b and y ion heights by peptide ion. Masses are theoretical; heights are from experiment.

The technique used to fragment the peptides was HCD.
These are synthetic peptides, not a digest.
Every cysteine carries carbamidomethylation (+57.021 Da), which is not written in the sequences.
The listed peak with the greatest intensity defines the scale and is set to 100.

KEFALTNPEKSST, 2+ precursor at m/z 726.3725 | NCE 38
120.066 17 y1+
207.098 13 y2+
258.145 65 b2+
405.213 30 b3+
422.225 83 y4+
476.250 35 b4+
551.267 9 y5+
589.334 39 b5+
623.327 9 b11++
648.320 100 y6+
690.382 22 b6+
762.363 13 y7+
804.425 52 b7+
863.411 9 y8+
976.495 9 y9+
1030.520 22 b9+
1047.532 13 y10+
1194.600 9 y11+

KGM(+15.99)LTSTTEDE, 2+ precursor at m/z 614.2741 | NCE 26
148.060 48 y1+
263.087 100 y2+
333.159 3 b3+
392.130 12 y3+
446.243 13 b4+
483.234 3 b9++
493.178 9 y4+
547.291 21 b5+
594.225 5 y5+
634.323 9 b6+
681.257 5 y6+
735.371 24 b7+
782.305 4 y7+
836.418 35 b8+
895.389 2 y8+
965.461 76 b9+
1080.488 42 b10+

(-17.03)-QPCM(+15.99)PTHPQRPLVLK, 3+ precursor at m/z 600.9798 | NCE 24
147.113 10 y1+
209.092 4 b2+
260.197 3 y2+
363.255 1 y6++
369.123 30 b3+
475.811 23 y8++
516.158 9 b4+
544.340 14 y9++
569.402 1 y5+
594.864 5 y10++
616.769 1 b10++
643.391 100 y11++
716.908 16 y12++
721.837 2 b12++
771.371 13 b13++
796.924 11 y13++
827.913 17 b14++
851.317 4 b7+
950.615 2 y8+

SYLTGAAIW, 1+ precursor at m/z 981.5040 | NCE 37
205.097 31 y1+
251.103 100 b2+
318.181 19 y2+
364.187 26 b3+
389.218 4 y3+
465.234 16 b4+
517.277 3 y5+
522.256 7 b5+
593.293 17 b6+
618.325 11 y6+
664.330 7 b7+

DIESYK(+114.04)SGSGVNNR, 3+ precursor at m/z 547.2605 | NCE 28
175.119 5 y1+
229.118 48 b2+
289.162 6 y2+
323.667 3 y6++
358.161 10 b3+
403.205 32 y3+
445.193 5 b4+
502.273 10 y4+
516.763 39 y9++
559.295 34 y5+
598.294 28 y10++
641.810 30 y11++
646.327 21 y6+
703.348 56 y7+
706.332 53 y12++
790.380 100 y8+
850.394 3 b6+
1032.518 11 y9+
1195.581 2 y10+

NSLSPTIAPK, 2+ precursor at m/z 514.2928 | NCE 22
147.113 1 y1+
202.082 55 b2+
244.166 14 y2+
313.697 6 y6++
315.166 46 b3+
315.203 11 y3+
357.213 3 y7++
402.198 25 b4+
413.755 3 y8++
457.271 5 y9++
529.334 1 y5+
626.387 66 y6+
713.419 100 y7+
784.420 2 b8+
826.503 50 y8+
913.535 4 y9+

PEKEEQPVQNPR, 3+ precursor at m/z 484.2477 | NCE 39
175.119 14 y1+
227.103 16 b2+
272.172 29 y2+
307.145 3 b5++
355.198 9 b3+
371.174 4 b6++
386.215 22 y3+
419.701 8 b7++
469.235 1 b8++
484.240 11 b4+
514.273 100 y4+
533.264 2 b9++
613.342 31 y5+
710.394 65 y6+
741.341 10 b6+
838.453 2 y7+
967.496 1 y8+
1096.538 1 y9+

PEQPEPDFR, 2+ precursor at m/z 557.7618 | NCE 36
175.119 10 y1+
227.103 58 b2+
267.637 2 y4++
322.187 100 y2+
355.161 24 b3+
380.685 3 y6++
437.214 2 y3+
534.267 36 y4+
663.310 7 y5+
760.362 80 y6+
888.421 10 y7+
1017.464 12 y8+

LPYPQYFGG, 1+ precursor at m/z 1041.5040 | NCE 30
211.144 20 b2+
280.129 4 y3+
374.207 15 b3+
443.193 15 y4+
471.260 9 b4+
571.251 4 y5+
599.319 16 b5+
668.304 100 y6+
762.382 13 b6+
831.367 14 y7+
909.451 6 b7+
928.420 10 y8+